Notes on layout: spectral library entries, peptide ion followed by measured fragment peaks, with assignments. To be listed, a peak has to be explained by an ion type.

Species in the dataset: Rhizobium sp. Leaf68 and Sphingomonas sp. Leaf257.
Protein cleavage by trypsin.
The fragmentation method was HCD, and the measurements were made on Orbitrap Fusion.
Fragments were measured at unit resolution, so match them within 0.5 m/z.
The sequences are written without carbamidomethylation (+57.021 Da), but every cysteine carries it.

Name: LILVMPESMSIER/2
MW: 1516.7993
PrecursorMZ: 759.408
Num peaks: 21
175.12 5 y1
199.14 33 a2
227.22 74 b2
340.25 57 b3
411.26 15 a4
426.29 3 y7++
439.33 20 b4
440.29 2 b4 M+1
474.81 20 y8++
504.32 4 y4
540.32 12 y9++
542.38 4 a5
570.35 4 b5
635.33 4 y5
722.44 7 y6
723.33 3 y6 M+1
851.49 4 y7
948.51 100 y8
949.52 27 y8 M+1
1079.50 31 y9
1080.50 8 y9 M+1
Confidence: 0.85
Lower-ranked matches: LILVMPESMSLER 0.15

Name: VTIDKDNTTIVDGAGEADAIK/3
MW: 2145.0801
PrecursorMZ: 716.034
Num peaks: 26
129.15 27 y1-H2O
147.13 25 y1
173.09 48 a2
201.09 45 b2
260.17 10 y2
331.23 19 y3
444.19 10 b8++
446.25 17 y4
494.81 13 b9++
517.29 32 y5
542.43 24 b10-H2O++
557.34 17 b5
646.36 20 y6
687.33 17 b13++
703.36 100 y7
704.30 26 y7 M+1
774.48 22 y8
831.36 83 y9
832.37 26 y9 M+1
946.44 90 y10
947.41 33 y10 M+1
970.51 35 b9-H2O
988.49 36 b9
989.47 13 b9 M+1
1045.51 31 y11
1046.51 12 y11 M+1
Confidence: 0.99